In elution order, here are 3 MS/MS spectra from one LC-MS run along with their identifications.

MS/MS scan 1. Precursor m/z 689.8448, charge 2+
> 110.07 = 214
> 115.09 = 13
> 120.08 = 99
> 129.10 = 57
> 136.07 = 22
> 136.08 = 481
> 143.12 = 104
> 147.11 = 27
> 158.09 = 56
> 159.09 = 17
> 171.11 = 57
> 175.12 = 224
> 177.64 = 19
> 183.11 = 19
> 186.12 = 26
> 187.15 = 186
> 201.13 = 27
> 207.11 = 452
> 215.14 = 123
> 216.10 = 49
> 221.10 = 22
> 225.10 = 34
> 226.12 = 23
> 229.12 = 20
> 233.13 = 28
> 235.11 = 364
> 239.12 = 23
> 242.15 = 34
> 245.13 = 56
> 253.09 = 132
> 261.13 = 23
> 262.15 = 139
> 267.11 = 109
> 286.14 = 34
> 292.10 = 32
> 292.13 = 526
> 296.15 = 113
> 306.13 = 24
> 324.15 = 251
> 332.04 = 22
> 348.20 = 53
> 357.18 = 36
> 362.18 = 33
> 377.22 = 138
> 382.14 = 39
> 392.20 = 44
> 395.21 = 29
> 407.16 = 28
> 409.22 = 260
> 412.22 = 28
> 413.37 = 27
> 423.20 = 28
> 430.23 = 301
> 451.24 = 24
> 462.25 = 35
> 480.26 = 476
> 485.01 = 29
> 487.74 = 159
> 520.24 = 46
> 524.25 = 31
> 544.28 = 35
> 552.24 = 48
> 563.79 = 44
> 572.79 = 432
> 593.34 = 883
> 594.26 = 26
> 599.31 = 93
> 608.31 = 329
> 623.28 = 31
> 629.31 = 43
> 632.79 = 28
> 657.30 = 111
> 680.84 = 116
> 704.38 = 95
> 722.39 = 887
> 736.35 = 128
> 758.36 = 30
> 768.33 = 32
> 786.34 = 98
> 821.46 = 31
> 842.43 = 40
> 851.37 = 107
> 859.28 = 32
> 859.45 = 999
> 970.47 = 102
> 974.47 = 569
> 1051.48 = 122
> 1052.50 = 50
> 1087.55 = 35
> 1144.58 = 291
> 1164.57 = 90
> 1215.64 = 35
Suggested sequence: YAGLDHELAFSR
Reliability: 0.99
PTMs: none | Error: +5.3 ppm | Matched intensity: 81% | Protein match: Sigma non-opioid intracellular receptor 1 (SIGMAR1, Q99720)
Matched peaks: 175.12 y1; 262.15 y2; 409.22 y3; 480.26 y4; 593.34 y5; 722.39 y6; 859.45 y7; 430.23 y7²⁺; 974.47 y8; 487.74 y8²⁺; 544.28 y9²⁺; 1144.58 y10; 572.79 y10²⁺; 608.31 y11²⁺; 235.11 b2; 292.13 b3; 520.24 b5; 657.30 b6; 786.34 b7; 970.47 b9; 158.09 y1-NH3; 245.13 y2-NH3; 392.20 y3-NH3; 462.25 y4-H2O; 704.38 y6-H2O; 563.79 y10-H2O²⁺; 599.31 y11-H2O²⁺; 768.33 b7-H2O; 207.11 a2; 629.31 a6; 758.36 a7; 680.84 parent-H2O²⁺; 143.12 internal GL-CO; 171.11 internal GL; 201.13 internal LD-CO; 225.10 internal DH-CO; 229.12 internal LD; 239.12 internal HE-CO; 242.15 internal AGL; 253.09 internal DH; 267.11 internal HE; 286.14 internal GLD; 357.18 internal AGLD; 382.14 internal DHE; 423.20 internal GLDH; 110.07 imm. H; 120.08 imm. F; 136.08 imm. Y

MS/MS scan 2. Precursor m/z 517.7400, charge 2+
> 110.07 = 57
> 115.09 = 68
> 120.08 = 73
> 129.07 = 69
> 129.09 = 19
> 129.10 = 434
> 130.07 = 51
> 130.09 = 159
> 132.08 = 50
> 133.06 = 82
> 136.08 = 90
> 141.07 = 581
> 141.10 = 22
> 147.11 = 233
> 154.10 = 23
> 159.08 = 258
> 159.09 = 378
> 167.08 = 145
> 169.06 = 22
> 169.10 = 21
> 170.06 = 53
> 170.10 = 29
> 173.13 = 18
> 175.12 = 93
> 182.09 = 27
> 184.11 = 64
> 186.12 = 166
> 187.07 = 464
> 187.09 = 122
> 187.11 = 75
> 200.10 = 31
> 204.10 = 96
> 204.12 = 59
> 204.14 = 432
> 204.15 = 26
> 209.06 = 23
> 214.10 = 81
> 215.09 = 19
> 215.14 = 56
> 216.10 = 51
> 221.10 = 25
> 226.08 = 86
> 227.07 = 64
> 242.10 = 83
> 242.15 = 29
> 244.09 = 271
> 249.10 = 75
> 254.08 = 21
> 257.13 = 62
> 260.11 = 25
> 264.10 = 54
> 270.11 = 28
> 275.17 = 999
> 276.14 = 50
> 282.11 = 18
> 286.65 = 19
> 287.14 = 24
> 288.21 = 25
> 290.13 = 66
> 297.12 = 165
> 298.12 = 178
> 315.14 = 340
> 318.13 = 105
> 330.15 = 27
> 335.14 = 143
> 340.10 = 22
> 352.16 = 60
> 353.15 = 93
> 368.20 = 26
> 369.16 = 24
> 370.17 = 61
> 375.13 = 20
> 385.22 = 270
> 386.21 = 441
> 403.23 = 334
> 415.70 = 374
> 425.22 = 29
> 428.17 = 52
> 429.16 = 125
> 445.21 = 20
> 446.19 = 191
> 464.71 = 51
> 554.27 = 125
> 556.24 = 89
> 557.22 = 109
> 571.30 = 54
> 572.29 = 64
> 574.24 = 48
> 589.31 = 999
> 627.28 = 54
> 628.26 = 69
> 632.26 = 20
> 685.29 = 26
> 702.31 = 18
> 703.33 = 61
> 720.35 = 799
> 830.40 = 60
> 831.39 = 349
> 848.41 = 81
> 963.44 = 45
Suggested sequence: ADQMWQAGK
Reliability: 0.99
PTMs: none | Error: +0.3 ppm | Matched intensity: 63% | Protein match: Protein YIPF3 (YIPF3, Q9GZM5)
Matched peaks: 147.11 y1; 204.14 y2; 275.17 y3; 403.23 y4; 589.31 y5; 720.35 y6; 848.41 y7; 963.44 y8; 187.07 b2; 632.26 b5; 129.10 y1-H2O; 130.09 y1-NH3; 186.12 y2-H2O; 187.11 y2-NH3; 385.22 y4-H2O; 386.21 y4-NH3; 572.29 y5-NH3; 286.65 y5-NH3²⁺; 703.33 y6-NH3; 352.16 y6-NH3²⁺; 831.39 y7-NH3; 169.06 b2-H2O; 297.12 b3-H2O; 159.08 a2; 287.14 a3; 129.07 internal AG; 200.10 internal QA; 244.09 internal DQ; 257.13 internal QAG; 260.11 internal QM; 290.13 internal MW-CO; 318.13 internal MW; 375.13 internal DQM; 446.19 internal QMW; 159.09 imm. W

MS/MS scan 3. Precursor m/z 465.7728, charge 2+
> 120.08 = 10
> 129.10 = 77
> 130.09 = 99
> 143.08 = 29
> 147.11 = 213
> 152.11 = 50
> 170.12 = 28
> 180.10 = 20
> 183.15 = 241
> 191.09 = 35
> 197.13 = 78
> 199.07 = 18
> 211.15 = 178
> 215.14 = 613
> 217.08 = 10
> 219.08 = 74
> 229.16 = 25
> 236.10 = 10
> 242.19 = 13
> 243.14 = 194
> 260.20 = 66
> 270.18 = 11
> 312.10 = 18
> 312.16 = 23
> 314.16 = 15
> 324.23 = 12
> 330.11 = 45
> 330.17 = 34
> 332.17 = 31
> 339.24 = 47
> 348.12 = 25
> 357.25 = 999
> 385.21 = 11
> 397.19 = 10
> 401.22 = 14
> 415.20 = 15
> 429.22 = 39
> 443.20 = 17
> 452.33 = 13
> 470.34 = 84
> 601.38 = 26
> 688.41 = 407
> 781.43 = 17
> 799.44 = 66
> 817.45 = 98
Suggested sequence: LESMIPIK
Reliability: 0.99
PTMs: none | Error: +5.9 ppm | Matched intensity: 92% | Protein match: Protein YIPF3 (YIPF3, Q9GZM5)
Matched peaks: 147.11 y1; 260.20 y2; 357.25 y3; 470.34 y4; 601.38 y5; 688.41 y6; 817.45 y7; 243.14 b2; 330.17 b3; 129.10 y1-H2O; 130.09 y1-NH3; 242.19 y2-H2O; 339.24 y3-H2O; 452.33 y4-H2O; 799.44 y7-H2O; 312.16 b3-H2O; 443.20 b4-H2O; 215.14 a2; 183.15 internal IP-CO; 191.09 internal SM-CO; 199.07 internal ES-H2O; 211.15 internal IP; 217.08 internal ES; 219.08 internal SM; 314.16 internal SMI-H2O; 324.23 internal IPI; 330.11 internal ESM-H2O; 332.17 internal SMI; 348.12 internal ESM; 429.22 internal SMIP

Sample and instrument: This one is from Homo sapiens. Note that fragmentation was by HCD.